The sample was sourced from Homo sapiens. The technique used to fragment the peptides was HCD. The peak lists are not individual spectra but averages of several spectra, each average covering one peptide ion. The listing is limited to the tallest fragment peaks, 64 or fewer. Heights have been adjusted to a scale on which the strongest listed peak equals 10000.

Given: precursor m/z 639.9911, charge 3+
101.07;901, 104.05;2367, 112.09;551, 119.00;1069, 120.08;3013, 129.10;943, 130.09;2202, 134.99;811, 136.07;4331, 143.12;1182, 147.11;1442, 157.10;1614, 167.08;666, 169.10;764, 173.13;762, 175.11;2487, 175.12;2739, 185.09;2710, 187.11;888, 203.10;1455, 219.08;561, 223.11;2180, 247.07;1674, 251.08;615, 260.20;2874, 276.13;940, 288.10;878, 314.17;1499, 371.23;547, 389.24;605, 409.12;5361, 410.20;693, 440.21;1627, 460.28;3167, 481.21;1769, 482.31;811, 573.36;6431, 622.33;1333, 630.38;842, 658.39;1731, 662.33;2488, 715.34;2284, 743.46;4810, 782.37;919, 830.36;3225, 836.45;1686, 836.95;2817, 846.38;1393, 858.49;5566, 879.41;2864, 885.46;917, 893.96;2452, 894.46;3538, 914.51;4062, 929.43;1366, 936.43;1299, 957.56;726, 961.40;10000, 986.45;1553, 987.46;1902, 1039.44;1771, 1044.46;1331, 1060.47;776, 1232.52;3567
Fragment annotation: 147.11 -> y1, 260.20 -> y2, 389.24 -> y3, 460.28 -> y4, 573.36 -> y5, 743.46 -> y7, 858.49 -> y8, 957.56 -> y9, 836.45 -> y15^2, 893.96 -> y16^2, 247.07 -> b2, 846.38 -> b7, 961.40 -> b8, 481.21 -> b8^2, 1060.47 -> b9, 1232.52 -> b11, 129.10 -> y1-H2O, 130.09 -> y1-NH3, 371.23 -> y3-H2O, 885.46 -> y16-NH3^2, 219.08 -> a2, 314.17 -> internal IAE, 104.05 -> Imm-M, 112.09 -> Imm-R-NH3, 836.95 -> y15^2 isotope, 894.46 -> y16^2 isotope
Call: MDNSRELDVDGIIAEIK
P(correct): 99%
Modified residues: none; Theoretical neutral mass: 1916.9513 Da; Share of listed intensity explained: 49%; Cleavages seen: 12 of 16; Taxon: Homo sapiens; Stretches of unproven order: N3-L7